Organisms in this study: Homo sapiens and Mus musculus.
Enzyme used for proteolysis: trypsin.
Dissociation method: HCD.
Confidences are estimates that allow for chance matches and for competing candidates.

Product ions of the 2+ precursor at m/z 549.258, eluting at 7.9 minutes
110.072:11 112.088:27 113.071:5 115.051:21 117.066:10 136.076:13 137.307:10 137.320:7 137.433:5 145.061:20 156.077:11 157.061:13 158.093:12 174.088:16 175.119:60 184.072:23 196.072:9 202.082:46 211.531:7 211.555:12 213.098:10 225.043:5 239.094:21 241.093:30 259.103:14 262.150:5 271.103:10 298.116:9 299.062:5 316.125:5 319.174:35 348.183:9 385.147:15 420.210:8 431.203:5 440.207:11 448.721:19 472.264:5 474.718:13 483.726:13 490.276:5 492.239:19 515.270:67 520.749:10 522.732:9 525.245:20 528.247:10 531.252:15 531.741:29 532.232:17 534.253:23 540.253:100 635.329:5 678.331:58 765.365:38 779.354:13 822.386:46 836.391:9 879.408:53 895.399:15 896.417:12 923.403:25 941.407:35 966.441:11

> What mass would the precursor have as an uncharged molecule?
Neutral mass: 1096.501 Da; formula: (m/z − 1.00728) × 2.

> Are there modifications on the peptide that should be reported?
No modification to report.

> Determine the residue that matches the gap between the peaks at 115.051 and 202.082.
The step is 87.031; serine (S) has residue mass 87.032 and matches it.

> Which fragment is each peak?
R-17 immonium = 112.088, b2 = 115.051, int. GS-28 = 117.066, Y immonium = 136.076, int. GS = 145.061, y1-17 = 158.093, a3 = 174.088, y1 = 175.119, b3-18 = 184.072, b3 = 202.082, b4-18 = 241.093, b4 = 259.103, y2 = 262.150, b5-18 = 298.116, b5 = 316.125, y3 = 319.174, y6^2+ = 348.183, b6-18 = 385.147, y8^2+ = 420.210, y9-17^2+ = 440.207, y9^2+ = 448.721, y10-17^2+ = 483.726, y10^2+ = 492.239, y5-17 = 515.270, y11^2+ = 520.749, p-18^2+ = 540.253, y6-17 = 678.331, y7-17 = 765.365, b9 = 779.354, y8-17 = 822.386, y9-17 = 879.408, a11 = 895.399, b11 = 923.403, y10-17 = 966.441

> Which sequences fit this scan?
GGSGGSYGRGSR
P(correct): 99%

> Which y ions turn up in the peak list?
y1, y2, y3, y6, y8, y9, y10 and y11.

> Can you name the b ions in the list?
b2, b3, b4, b5, b9 and b11.

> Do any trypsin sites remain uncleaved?
Missed after R9; count 1.

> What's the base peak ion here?
You are looking at p-18^2+ at m/z 540.253, which corresponds to the whole peptide after loss of water.